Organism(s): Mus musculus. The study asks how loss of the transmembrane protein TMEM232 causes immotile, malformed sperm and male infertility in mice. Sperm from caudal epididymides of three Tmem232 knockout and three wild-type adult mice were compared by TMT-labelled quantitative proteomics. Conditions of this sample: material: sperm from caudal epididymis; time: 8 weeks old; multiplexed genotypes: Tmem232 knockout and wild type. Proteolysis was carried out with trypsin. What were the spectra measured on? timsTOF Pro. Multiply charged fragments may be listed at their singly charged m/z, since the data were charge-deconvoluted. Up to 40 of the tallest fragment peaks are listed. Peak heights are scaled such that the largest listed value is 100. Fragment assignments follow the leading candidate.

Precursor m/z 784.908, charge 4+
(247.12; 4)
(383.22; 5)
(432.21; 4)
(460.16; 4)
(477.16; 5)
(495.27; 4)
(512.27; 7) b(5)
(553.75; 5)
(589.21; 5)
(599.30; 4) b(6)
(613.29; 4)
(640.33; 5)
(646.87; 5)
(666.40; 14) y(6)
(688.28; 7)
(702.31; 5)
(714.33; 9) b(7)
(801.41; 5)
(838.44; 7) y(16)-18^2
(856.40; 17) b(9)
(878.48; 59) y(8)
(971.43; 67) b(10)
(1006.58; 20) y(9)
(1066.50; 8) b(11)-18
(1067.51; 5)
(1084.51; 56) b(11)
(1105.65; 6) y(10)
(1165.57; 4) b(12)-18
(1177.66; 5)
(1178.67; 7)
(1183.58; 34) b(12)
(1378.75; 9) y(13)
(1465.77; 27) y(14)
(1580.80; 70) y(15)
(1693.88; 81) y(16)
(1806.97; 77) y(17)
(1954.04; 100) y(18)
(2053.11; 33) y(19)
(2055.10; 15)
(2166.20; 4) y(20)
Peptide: PSVVESDAADIVFLIDSSDAVKPDGIAHIR, probability 99%
Calculated mass: 3135.6088 Da
Bonds covered: 16 of 29
Neutral mass: 3135.603 Da
Peptide ends: one end was not made by the enzyme
Residues whose order the peaks leave open: P1-E5, S18-A20, P23-D24, G25-R30